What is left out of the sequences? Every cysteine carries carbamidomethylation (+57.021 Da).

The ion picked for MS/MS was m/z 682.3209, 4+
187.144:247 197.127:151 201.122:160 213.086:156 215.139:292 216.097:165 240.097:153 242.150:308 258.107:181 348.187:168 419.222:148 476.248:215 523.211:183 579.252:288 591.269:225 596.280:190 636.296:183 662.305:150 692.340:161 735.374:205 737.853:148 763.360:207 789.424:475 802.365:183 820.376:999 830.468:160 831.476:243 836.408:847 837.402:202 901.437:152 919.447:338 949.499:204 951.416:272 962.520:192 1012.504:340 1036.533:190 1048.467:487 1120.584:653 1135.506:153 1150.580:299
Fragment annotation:
- y(4), 348.187
- y(5) +A, 419.222
- y(6) +C, 579.252
- y(7) +L, 692.340
- y(10) +DGS, 951.416
- y(11) +P, 1048.467
- y(12) +S, 1135.506
- b(2) +TN, 216.097
- b(11)++, 596.280
- b(14)-H2O++, 737.853
First choice: TNHIGHTGYLN[-17.0265]TVTVSPDGSLCASGGK
Estimated confidence: speculative, 20%
Competing matches: TN[-17.0265]HIGHTGYLNTVTVSPDGSLCASGGK (speculative, 15%)
Observed mass: 2725.254 Da

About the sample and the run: The study covers Caenorhabditis elegans and Homo sapiens. The enzyme used for digestion was trypsin. The instrument was Q Exactive HF, and the fragmentation method was HCD.